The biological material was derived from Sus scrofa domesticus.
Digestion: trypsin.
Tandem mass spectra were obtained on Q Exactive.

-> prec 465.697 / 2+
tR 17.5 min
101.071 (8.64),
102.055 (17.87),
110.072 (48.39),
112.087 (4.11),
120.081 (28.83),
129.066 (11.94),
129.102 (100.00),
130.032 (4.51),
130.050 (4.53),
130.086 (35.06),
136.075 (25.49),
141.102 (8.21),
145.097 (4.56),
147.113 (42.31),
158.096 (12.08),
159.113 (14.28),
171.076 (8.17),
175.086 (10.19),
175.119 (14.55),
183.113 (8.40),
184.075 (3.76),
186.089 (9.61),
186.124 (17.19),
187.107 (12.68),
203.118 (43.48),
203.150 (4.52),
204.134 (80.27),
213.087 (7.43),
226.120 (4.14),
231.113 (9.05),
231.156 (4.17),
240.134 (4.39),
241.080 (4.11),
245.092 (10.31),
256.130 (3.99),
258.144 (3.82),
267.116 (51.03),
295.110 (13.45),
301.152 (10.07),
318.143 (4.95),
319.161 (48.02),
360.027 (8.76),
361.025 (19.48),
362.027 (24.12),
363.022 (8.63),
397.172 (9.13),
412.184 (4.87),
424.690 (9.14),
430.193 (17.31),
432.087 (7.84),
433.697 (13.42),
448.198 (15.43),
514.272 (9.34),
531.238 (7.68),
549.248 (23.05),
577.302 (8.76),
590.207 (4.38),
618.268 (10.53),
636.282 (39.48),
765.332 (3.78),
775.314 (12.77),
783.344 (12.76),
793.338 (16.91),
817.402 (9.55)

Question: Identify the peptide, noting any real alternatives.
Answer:
1) M(ox)FSTEN(deam)GK - confident, 99%

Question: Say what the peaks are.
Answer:
  129.10 y1-H2O
  204.13 y2
  267.12 a2
  319.16 y3
  147.11 y1
  636.28 y6
  130.09 y1-NH3
  120.08 Imm-F
  549.25 y5
  102.06 Imm-E
  430.19 y4-H2O
  186.12 y2-H2O
  448.20 y4
  295.11 b2
  433.70 precursor-CH4SO(2+)
  783.34 y7
  187.11 y2-NH3
  618.27 y6-H2O
  301.15 y3-H2O
  231.11 b2-CH4SO
  531.24 y5-H2O
  318.14 b3-CH4SO
  765.33 y7-H2O

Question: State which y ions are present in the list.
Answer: y1, y2, y3, y4, y5, y6 and y7.

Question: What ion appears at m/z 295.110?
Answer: m/z 295.110, ion b2, the first 2 residues (MF), charge 1+.